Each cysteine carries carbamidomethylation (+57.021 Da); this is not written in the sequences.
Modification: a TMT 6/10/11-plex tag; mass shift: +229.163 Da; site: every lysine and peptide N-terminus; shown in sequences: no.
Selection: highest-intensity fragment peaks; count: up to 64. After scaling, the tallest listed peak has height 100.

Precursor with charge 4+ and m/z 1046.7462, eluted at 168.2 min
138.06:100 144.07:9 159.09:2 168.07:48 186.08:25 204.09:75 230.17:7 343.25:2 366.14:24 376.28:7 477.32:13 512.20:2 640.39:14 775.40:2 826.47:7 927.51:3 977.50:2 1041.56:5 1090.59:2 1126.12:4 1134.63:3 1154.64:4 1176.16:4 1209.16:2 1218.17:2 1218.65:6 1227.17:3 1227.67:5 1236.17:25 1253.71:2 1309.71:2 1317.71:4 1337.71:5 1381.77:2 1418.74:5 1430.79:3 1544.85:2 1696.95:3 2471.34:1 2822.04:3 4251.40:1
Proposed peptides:
#1 LNDTTLQVLNTWYTK, glycosylated (about 1915 Da of glycan, composition uncertain), taking the precursor as the M+1 isotope peak	90%
Observed mass: 4182.956 Da
Fragment matches:
ox HexNAc fragment	138.06
ox HexNAc fragment	144.07
Imm-W	159.09
ox HexNAc-2H2O	168.07
ox HexNAc-H2O	186.08
ox HexNAc	204.09
whole tag	230.17
b1	343.25
ox HexHexNAc	366.14
y1	376.28
y2	477.32
ox HexHexNAcFuc	512.20
y3	640.39
y4	826.47
y5	927.51
y6	1041.56
Y0 2+	1134.63
y7	1154.64
Y1 2+	1236.17
y8	1253.71
Y2 2+	1337.71
y9	1381.77
Y3 2+	1418.74
y12	1696.95
Y1	2471.34

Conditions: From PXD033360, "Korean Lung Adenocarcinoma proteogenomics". Sample organism: Homo sapiens. Conditions of this sample: material: lung tissue; clinical group: never-smoker lung adenocarcinoma without EGFR or ALK alteration; extract: tryptic peptides, high-pH reversed-phase fraction, global proteome; fraction: 14. Cleaved with trypsin. Instrument used: Q Exactive. Fragmentation used: HCD.